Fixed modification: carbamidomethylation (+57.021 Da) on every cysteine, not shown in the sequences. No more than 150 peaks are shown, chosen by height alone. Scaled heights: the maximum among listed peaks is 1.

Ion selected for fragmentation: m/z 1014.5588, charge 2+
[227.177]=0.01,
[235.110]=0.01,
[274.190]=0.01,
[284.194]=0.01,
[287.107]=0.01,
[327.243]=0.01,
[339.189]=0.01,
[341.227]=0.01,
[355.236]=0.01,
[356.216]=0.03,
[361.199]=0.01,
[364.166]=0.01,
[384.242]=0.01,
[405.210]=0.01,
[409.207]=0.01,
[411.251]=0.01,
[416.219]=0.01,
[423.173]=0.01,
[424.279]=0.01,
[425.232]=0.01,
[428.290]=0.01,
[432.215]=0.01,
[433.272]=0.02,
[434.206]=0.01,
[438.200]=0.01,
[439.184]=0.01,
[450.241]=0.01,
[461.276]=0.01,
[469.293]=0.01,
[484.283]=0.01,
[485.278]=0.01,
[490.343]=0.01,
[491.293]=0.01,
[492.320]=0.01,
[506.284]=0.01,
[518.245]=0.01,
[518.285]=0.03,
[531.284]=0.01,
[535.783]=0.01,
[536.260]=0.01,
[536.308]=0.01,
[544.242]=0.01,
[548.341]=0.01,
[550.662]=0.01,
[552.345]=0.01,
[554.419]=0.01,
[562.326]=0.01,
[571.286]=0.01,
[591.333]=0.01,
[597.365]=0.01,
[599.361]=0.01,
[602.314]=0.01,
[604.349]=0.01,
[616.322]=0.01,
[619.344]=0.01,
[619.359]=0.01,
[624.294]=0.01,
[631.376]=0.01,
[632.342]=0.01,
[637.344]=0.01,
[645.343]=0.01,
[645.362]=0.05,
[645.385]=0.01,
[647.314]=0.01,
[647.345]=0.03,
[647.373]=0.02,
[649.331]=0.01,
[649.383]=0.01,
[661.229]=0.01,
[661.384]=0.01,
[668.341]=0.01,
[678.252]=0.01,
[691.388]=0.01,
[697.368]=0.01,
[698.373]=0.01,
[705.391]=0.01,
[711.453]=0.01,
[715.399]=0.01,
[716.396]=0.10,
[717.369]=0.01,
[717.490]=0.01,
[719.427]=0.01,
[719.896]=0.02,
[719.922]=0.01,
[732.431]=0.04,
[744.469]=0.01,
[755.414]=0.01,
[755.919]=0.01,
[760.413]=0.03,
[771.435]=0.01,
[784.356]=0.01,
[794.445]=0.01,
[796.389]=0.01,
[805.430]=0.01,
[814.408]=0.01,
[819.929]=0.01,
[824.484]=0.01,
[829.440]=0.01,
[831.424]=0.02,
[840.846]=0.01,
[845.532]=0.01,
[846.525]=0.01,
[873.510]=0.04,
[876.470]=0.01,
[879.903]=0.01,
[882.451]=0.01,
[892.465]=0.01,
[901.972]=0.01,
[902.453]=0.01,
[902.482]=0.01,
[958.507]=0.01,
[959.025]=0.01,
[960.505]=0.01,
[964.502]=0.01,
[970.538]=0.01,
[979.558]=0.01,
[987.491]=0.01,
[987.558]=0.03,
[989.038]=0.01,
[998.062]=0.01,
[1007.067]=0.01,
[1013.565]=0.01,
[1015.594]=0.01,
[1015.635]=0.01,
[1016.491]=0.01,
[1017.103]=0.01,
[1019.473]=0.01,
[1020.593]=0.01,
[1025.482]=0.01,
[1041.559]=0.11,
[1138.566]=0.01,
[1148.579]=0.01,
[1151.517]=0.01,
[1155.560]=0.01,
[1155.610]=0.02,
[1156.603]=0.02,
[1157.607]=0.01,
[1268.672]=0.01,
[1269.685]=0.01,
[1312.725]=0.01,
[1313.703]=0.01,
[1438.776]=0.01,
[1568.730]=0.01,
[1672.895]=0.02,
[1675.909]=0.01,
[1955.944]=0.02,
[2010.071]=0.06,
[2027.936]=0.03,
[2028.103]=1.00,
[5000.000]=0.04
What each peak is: y2 +VR = 274.190 | y3 +H = 411.251 | y5 +PH = 645.362 | y6 +A = 716.396 | y7 +D = 831.424 | y9 +PL = 1041.559 | y10 +N = 1155.610 | y11 +L = 1268.672 | y12(2+) +L = 691.388 | y13 +G = 1438.776 | y13(2+) = 719.896 | y14(2+) +A = 755.414 | y15 +Y = 1672.895 | b2 +LL = 227.177 | b3 +E = 356.216 | b6 +YAG = 647.345 | b7 +L = 760.413 | b8 +L = 873.510 | b9 +N = 987.558 | b12 +PLD = 1312.725 | y4-NH3 = 531.284 | y7-NH3 = 814.408 | y10-NH3 = 1138.566 | y16-H2O(2+) = 892.465 | b9-NH3 = 970.538 | a6 = 619.344 | a7 = 732.431 | p = 2028.103 | int AGLL = 355.236 | y14(2+) 13C = 755.919 | y10 13C = 1156.603 | y10 13C2 = 1157.607 | y11 13C = 1269.685
Sequence: LLEYAGLLNPLDAPHHVR
Est. probability: 0.99
Mods: none
Bond coverage: 13 of 17
Neutral mass: 2027.103 Da
Order not shown by the fragments: P10-L11, P14-H15, V17-R18

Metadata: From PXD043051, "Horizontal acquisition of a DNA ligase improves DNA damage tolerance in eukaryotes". The sample analysed here came from Adineta vaga. Recorded for this sample: material: whole animal soluble protein extract. Proteins were digested with trypsin. The measurements were made on timsTOF Pro.